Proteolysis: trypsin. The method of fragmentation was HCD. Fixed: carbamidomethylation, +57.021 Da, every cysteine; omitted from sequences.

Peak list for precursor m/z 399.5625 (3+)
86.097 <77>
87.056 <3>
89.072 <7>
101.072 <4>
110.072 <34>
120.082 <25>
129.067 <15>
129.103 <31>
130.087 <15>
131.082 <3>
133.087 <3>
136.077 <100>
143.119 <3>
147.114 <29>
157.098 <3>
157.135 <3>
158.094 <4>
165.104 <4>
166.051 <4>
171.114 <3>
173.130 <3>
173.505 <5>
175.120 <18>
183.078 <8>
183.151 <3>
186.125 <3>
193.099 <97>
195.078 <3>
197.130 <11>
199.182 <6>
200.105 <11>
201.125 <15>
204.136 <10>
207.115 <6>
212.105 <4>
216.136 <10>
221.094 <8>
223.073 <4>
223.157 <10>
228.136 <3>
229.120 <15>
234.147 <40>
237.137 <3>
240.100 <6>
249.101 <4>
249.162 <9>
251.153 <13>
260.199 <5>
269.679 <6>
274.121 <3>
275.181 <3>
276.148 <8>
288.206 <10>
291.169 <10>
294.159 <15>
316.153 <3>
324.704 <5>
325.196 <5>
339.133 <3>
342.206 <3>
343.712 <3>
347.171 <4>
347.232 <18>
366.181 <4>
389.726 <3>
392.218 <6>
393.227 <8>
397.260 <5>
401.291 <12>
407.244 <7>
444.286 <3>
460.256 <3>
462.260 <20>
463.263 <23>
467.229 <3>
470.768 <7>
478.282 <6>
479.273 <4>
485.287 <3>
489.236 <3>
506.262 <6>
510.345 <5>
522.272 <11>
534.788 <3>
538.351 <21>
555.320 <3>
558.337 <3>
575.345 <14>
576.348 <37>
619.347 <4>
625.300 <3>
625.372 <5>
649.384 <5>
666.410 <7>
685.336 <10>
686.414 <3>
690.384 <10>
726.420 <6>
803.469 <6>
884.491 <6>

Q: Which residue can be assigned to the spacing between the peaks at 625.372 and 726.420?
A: A residue mass of 101.048, that of threonine (T), matches the observed gap of 101.048.

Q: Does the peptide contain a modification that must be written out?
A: Nope.

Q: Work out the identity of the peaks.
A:
147.114 y1 +K
260.199 y2 +I
397.260 y3 +H
510.345 y4 +L
625.372 y5 +D
726.420 y6 +T
884.491 y8 +GT
200.105 b2 +AQ
129.103 y1-H2O
130.087 y1-NH3
183.078 b2-NH3
86.097 Imm-L/I
101.072 Imm-Q
110.072 Imm-H

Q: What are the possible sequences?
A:
1. AQIGTTDLHIK 99%